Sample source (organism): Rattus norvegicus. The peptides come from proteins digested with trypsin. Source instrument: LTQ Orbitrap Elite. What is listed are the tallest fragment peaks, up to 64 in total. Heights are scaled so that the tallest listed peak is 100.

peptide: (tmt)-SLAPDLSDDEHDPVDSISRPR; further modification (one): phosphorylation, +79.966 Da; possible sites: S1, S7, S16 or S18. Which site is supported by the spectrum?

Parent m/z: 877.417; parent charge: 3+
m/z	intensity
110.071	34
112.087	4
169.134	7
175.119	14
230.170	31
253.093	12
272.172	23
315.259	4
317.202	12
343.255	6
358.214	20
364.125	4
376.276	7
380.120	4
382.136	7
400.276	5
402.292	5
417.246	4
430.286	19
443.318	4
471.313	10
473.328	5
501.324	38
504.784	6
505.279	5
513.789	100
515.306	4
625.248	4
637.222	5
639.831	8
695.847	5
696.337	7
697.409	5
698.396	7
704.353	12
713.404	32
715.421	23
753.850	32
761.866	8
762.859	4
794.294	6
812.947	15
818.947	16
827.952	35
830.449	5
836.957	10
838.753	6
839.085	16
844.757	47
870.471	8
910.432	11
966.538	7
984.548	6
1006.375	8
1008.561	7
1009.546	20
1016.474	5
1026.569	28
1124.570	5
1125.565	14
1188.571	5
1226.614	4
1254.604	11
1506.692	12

Looking at b2 at 430.286, b3 at 501.324 and b5 at 713.404, the match is with S7, not with S1. The fragment evidence, y9 2+ at 513.789, y6 at 715.421 and y9 at 1026.569, agrees with S7 but not with S16. The observation of y9 2+ at 513.789, y6 at 715.421 and y9 at 1026.569 is consistent with S7 and inconsistent with S18. site: S7 | peptide: (tmt)-SLAPDLS(ph)DDEHDPVDSISRPR.

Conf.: 0.99
What each peak is: 175.119 [y1], 272.172 [y2], 515.306 [y4], 715.421 [y6], 358.214 [y6 2+], 830.449 [y7], 1026.569 [y9], 513.789 [y9 2+], 639.831 [y11 2+], 704.353 [y12 2+], 761.866 [y13 2+], 317.202 [b1], 430.286 [b2], 501.324 [b3], 713.404 [b5], 697.409 [y6-H2O], 698.396 [y6-NH3], 1008.561 [y9-H2O], 1009.546 [y9-NH3], 504.784 [y9-H2O 2+], 505.279 [y9-NH3 2+], 1124.570 [y10-NH3], 910.432 [y16-H3PO4 2+], 1016.474 [y18-H3PO4 2+], 1125.565 [b9-H3PO4], 1254.604 [b10-H3PO4], 696.337 [b11-H3PO4 2+], 1506.692 [b12-H3PO4], 753.850 [b12-H3PO4 2+], 402.292 [a2], 473.328 [a3], 844.757 [prec-H3PO4 3+], 253.093 [HD internal], 364.125 [DEH-H2O internal], 382.136 [DEH internal], 110.071 [immonium H], 112.087 [immonium R-NH3], 230.170 [cleaved tag]